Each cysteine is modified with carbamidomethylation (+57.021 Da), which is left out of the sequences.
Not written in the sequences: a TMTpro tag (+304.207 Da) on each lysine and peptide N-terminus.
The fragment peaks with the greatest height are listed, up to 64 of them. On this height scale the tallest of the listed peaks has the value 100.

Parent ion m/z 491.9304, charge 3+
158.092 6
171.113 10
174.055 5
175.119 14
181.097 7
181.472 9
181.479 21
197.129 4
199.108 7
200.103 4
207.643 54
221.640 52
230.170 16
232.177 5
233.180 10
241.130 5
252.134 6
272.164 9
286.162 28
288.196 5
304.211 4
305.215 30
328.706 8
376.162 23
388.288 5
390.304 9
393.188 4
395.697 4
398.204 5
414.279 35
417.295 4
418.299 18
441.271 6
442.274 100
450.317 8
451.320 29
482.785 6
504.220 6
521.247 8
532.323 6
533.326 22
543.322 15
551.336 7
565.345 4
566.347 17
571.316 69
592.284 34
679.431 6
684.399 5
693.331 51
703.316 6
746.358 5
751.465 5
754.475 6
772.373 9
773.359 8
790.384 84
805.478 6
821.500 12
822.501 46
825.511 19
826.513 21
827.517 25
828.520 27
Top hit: HEIPTAQW[+31.9898]R
How sure: good
Lower-ranked matches: -
Formula: C59[13C]7H101N17[15N]2O19; Calculated monoisotopic mass: 1472.7697 Da; Precursor error: -0.2 ppm; Share of listed intensity explained: 56%; Cleavages seen: 8 of 8; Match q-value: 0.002; Residues whose order the peaks leave open: none
Interpreted peaks:
158.092: y1-NH3
171.113: int(PT-CO)
175.119: y1
181.097: int(PT-H2O)
199.108: int(PT)
200.103: int(AQ)
221.640: b1++
286.162: b2++
305.215: tag ion
376.162: y2-NH3
393.188: y2
395.697: y6++
398.204: int(PTAQ)
414.279: a1
442.274: b1
504.220: y3-NH3
521.247: y3
543.322: a2
571.316: b2
592.284: y4
684.399: b3
693.331: y5
772.373: y6-H2O
773.359: y6-NH3
790.384: y6

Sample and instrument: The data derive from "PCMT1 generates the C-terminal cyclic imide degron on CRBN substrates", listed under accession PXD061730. Species in the dataset: Homo sapiens and Mus musculus. Sample conditions: run type: fraction series; material: hippocampus; tmt channels: wild type and Crbn knockout mice (4 each); fraction: 7. For digestion, trypsin was used. The spectra come from Orbitrap Eclipse, and fragmentation was by HCD.